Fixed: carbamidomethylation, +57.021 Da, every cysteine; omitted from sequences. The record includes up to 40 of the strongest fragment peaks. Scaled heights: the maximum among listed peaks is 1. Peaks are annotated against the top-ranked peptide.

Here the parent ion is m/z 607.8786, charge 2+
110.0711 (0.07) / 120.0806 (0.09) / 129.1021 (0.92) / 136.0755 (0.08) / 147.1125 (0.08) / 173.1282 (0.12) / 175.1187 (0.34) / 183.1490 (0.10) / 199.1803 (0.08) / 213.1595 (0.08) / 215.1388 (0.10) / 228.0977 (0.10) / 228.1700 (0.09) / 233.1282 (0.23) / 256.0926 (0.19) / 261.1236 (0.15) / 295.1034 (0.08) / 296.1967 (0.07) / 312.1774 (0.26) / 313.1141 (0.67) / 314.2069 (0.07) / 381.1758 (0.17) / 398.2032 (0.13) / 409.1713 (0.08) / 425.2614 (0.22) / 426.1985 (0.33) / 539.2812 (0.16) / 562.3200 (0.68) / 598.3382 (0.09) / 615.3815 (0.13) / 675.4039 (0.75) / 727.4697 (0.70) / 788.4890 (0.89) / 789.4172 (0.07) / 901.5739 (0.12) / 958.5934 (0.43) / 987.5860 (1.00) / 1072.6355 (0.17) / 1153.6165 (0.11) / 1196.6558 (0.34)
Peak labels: 129.1021 is y(1)-H2O, 136.0755 is imm Y, 147.1125 is y(1), 228.1700 is b(2), 727.4697 is y(7), 987.5860 is y(9)
Peptide candidates:
#1 KVPYPLVISAK, 0.90
Share of listed intensity explained: 27%
Bonds covered: 3 of 10
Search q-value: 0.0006
Precursor neutral mass: 1213.743 Da
Residues the ladder does not order: K1-V2, P3-Y4, P5-A10

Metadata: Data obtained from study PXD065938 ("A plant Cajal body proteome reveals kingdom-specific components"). Taxon: Nicotiana benthamiana. The sample: material: leaf nuclear fractions and isolated Cajal bodies; extract: fluorescence-activated sorted nuclei and particles, crosslink reversed; method: label-free, Orbitrap Exploris 480, top20 HCD; pooled peak list. The peptides come from proteins digested with trypsin. Note that fragments of known charge are reported as if singly charged.